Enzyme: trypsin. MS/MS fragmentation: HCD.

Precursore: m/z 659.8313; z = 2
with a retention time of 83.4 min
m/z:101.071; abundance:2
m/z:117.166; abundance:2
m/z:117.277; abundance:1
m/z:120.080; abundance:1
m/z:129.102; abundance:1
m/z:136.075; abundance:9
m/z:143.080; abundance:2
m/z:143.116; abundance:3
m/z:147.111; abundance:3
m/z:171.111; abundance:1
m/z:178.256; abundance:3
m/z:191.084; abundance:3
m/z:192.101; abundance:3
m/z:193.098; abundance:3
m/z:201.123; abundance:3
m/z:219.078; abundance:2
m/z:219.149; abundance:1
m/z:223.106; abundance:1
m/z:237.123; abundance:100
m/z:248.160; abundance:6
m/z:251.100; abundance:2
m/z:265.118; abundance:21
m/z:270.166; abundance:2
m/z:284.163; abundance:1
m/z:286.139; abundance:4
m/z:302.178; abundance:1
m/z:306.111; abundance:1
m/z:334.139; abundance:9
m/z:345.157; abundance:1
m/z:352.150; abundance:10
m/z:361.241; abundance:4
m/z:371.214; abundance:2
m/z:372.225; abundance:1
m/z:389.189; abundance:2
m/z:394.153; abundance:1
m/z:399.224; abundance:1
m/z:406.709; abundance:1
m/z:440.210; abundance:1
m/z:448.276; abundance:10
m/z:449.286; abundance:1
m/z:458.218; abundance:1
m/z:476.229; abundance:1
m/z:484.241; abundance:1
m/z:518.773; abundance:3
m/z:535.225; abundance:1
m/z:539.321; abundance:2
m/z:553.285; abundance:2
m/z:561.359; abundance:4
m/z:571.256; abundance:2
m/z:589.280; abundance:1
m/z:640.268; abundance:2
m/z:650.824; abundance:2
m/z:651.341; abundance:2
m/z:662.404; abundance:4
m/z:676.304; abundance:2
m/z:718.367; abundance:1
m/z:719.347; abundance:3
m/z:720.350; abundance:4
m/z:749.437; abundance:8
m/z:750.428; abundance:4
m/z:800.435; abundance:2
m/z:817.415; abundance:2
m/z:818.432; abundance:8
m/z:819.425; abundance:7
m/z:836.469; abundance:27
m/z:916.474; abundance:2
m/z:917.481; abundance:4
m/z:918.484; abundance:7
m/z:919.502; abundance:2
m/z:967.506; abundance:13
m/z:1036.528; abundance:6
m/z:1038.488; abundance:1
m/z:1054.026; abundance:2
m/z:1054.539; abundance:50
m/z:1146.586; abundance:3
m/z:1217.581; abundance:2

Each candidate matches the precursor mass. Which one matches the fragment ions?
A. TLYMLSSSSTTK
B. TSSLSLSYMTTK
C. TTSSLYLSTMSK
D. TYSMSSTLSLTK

D, i.e. TYSMSSTLSLTK.

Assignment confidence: confident
Identified fragments:
mz,ion
237.12,a2+
1054.54,y10+
836.47,y8+
265.12,b2+
967.51,y9+
448.28,y4+
352.15,b3+
334.14,b3-H2O+
136.08,imm(Y)
749.44,y7+
1036.53,y10-H2O+
248.16,y2+
561.36,y5+
662.40,y6+
361.24,y3+
191.08,int. SM-CO
518.77,y10-H2O++
201.12,int. LS
147.11,y1+
251.10,int. YS
650.82,precursor-H2O++
219.08,int. SM
223.11,int. YS-CO
129.10,y1-H2O+
306.11,int. SMS